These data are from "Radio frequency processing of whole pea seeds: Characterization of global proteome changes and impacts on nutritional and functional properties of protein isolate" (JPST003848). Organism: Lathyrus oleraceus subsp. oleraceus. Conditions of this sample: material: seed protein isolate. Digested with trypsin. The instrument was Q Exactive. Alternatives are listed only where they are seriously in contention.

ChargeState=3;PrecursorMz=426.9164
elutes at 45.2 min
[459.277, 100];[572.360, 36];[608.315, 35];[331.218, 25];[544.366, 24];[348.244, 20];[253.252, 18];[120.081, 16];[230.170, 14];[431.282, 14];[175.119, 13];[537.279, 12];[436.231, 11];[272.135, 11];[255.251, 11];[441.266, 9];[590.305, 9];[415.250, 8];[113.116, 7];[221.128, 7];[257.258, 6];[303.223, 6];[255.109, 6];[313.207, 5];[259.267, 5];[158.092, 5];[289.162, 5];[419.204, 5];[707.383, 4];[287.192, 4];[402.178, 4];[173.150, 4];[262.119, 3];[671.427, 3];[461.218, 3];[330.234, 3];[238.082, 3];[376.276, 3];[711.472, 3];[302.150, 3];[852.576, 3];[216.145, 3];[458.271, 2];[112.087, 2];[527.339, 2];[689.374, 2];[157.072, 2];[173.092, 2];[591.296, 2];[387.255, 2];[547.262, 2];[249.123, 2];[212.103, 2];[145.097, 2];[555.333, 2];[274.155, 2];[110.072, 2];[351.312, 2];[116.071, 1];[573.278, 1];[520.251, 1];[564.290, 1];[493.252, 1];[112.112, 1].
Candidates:
- (tmt)-TQLVATFNR [0.99]
Modifications: a TMT 6/10/11-plex tag on the N-terminus
Error: -1.6 ppm
Cleavages seen: 8 of 8
Organism: Pisum sativum
Neutral mass: 1277.727 Da
Fragment assignments: 112.087 -> imm R-NH3 | 120.081 -> imm F | 145.097 -> int(AT-CO) | 158.092 -> y1-NH3+ | 173.092 -> int(AT) | 175.119 -> y1+ | 221.128 -> int(TF-CO) | 230.170 -> tag ion | 249.123 -> int(TF) | 262.119 -> int(FN) | 272.135 -> y2-NH3+ | 289.162 -> y2+ | 303.223 -> a1+ | 331.218 -> b1+ | 419.204 -> y3-NH3+ | 431.282 -> a2+ | 436.231 -> y3+ | 441.266 -> b2-H2O+ | 459.277 -> b2+ | 520.251 -> y4-NH3+ | 537.279 -> y4+ | 544.366 -> a3+ | 555.333 -> b3-NH3+ | 572.360 -> b3+ | 590.305 -> y5-H2O+ | 608.315 -> y5+ | 671.427 -> b4+ | 689.374 -> y6-H2O+ | 707.383 -> y6+